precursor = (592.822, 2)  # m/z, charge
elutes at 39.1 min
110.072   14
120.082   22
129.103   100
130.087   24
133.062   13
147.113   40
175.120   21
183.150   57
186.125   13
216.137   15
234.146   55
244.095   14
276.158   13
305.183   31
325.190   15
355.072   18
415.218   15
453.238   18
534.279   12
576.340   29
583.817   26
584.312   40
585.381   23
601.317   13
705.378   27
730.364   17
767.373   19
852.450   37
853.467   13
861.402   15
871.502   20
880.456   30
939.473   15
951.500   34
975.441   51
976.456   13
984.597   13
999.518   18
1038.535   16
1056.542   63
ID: KGFFEGTIASK
Chance of being right: 99%
Elemental formula: C55H85N13O16 | Calculated mass: 1183.6237 Da | Intensity explained: 61% | Source protein: Coatomer subunit alpha (COPA, P53621) | Residues: 815-825 | Precursor neutral mass: 1183.629 Da | Order taken from the database: G6-T7
Assigned peaks:
110.072   14 ?
120.082   22 immonium F
129.103   100 y1-H2O+
130.087   24 y1-NH3+
133.062   13 ?
147.113   40 y1+
175.120   21 ?
183.150   57 ?
186.125   13 b2+
216.137   15 y2-H2O+
234.146   55 y2+
244.095   14 ?
276.158   13 ?
305.183   31 y3+
325.190   15 ?
355.072   18 ?
415.218   15 ?
453.238   18 ?
534.279   12 ?
576.340   29 y6+
583.817   26 p-H2O++
584.312   40 p-NH3++
585.381   23 ?
601.317   13 ?
705.378   27 y7+
730.364   17 ?
767.373   19 b7+
852.450   37 y8+
853.467   13 ?
861.402   15 ?
871.502   20 ?
880.456   30 b8+
939.473   15 ?
951.500   34 b9+
975.441   51 ?
976.456   13 ?
984.597   13 ?
999.518   18 y9+
1038.535   16 b10+
1056.542   63 y10+
Probable co-eluting peptide: PINMESVHMK, charge 2, m/z 593.29; its peaks: b3+ 325.19, y5+ 601.32, y7+ 861.40, y8+ 975.44

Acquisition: The sample was prepared from Homo sapiens. Fragmentation: HCD.